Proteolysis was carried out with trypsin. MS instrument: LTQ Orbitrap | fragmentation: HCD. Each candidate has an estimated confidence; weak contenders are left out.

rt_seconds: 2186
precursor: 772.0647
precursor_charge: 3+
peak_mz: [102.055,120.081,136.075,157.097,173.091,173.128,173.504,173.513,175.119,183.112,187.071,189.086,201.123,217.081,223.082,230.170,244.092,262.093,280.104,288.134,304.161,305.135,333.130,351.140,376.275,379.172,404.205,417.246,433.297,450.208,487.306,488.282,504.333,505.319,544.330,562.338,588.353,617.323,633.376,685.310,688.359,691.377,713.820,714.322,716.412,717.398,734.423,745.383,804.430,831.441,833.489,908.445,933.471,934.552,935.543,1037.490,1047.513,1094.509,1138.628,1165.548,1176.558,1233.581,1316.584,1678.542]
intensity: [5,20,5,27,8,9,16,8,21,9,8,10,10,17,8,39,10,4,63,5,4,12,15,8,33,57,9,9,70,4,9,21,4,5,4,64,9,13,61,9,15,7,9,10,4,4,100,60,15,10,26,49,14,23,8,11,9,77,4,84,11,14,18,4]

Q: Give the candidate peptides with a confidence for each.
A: SEETK(tmt)ENEGFTVTAEGK(tmt) [near certain, 99%]

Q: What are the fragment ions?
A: 102.055 (immonium E); 120.081 (immonium F); 189.086 (a2); 217.081 (b2); 230.170 (cleaved tag); 376.275 (y1); 417.246 (y6^2); 433.297 (y2); 544.330 (y3-18); 562.338 (y3); 588.353 (int ETK(tmt)); 633.376 (y4); 716.412 (y5-18); 717.398 (y5-17); 734.423 (y5); 804.430 (b5); 833.489 (y6); 933.471 (b6); 1047.513 (b7); 1138.628 (y9); 1176.558 (b8); 1233.581 (b9)

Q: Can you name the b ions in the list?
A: b2, b5, b6, b7, b8 and b9.

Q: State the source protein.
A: Complement C3 (C3, P01024), residues 1321 to 1337.

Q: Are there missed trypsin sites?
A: Total missed: 1 (after K5).

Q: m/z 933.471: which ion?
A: The peak at m/z 933.471 is the ion b6, which here means the first 6 residues (SEETKE), charge 1+.